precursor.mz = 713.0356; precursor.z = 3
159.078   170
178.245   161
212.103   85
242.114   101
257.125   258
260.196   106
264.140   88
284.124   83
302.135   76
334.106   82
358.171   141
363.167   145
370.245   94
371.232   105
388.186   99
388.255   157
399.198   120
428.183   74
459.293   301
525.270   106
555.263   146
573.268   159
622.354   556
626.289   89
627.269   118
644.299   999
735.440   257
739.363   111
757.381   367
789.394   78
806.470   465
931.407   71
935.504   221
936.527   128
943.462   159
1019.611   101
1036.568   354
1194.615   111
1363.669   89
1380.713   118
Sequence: (+57.02)-AQTSQALWSATEALYAQLK - 70% / anything else - 30%
Measured neutral mass: 2136.085 Da
Fragment ions:
159.078   170 [none]
178.245   161 [none]
212.103   85 [none]
242.114   101 [none]
257.125   258 [b2]
260.196   106 [y2]
264.140   88 [none]
284.124   83 [internal-ATE-H2O]
302.135   76 [internal-ATE]
334.106   82 [none]
358.171   141 [b3]
363.167   145 [internal-YAQ]
370.245   94 [y3-H2O]
371.232   105 [y3-NH3]
388.186   99 [none]
388.255   157 [y3]
399.198   120 [none]
428.183   74 [b4-NH3]
459.293   301 [y4]
525.270   106 [none]
555.263   146 [none]
573.268   159 [b5]
622.354   556 [y5]
626.289   89 [b6-H2O]
627.269   118 [b6-NH3]
644.299   999 [b6]
735.440   257 [y6]
739.363   111 [b7-H2O]
757.381   367 [b7]
789.394   78 [none]
806.470   465 [y7]
931.407   71 [none]
935.504   221 [none]
936.527   128 [none]
943.462   159 [b8]
1019.611   101 [none]
1036.568   354 [y9]
1194.615   111 [none]
1363.669   89 [y12-NH3]
1380.713   118 [y12]

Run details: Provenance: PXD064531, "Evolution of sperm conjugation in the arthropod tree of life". Conditions of this sample: organism: Cuerna striata; material: spermatostyles (pooled from several males); extract: SDS-PAGE gel slice, in-gel tryptic digest; fraction: gel slice 2. Digestion was done with trypsin. The experiment used Orbitrap Fusion Lumos as its mass spectrometer.